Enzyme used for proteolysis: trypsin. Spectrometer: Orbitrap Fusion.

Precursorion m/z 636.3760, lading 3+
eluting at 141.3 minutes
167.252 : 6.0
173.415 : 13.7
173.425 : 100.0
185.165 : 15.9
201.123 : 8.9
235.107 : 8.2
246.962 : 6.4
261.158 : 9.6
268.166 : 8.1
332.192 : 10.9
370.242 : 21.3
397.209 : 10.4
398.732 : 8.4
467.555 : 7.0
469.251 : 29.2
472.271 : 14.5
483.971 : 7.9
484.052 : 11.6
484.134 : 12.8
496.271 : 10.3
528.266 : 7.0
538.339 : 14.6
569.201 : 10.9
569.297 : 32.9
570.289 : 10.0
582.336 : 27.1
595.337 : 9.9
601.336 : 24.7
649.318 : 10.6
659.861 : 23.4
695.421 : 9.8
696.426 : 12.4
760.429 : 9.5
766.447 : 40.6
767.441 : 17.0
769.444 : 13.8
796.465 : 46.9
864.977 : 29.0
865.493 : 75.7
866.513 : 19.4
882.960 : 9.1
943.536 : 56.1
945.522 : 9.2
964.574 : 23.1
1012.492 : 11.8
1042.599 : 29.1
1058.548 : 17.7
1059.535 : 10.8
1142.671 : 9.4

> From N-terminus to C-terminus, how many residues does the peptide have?
Peptide length = 19 residues.

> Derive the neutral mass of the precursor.
In daltons, 1906.106, from (m/z − 1.00728) × 3.

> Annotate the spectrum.
y3 261.158 | internal GLP 268.166 | y4 332.192 | b4 370.242 | internal PAVE 397.209 | y8²⁺ 398.732 | y5 469.251 | y9²⁺ 472.271 | b6 538.339 | y6 582.336 | y7 695.421 | y15-H2O²⁺ 760.429 | b8 766.447 | y15²⁺ 769.444 | y8 796.465 | y9 943.536 | b10 964.574 | y10 1042.599

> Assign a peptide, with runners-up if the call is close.
KAGLPAVEVVFTILHAGGK
Est. probability: 99%
Competing matches: -

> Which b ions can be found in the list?
b4, b6, b8 and b10.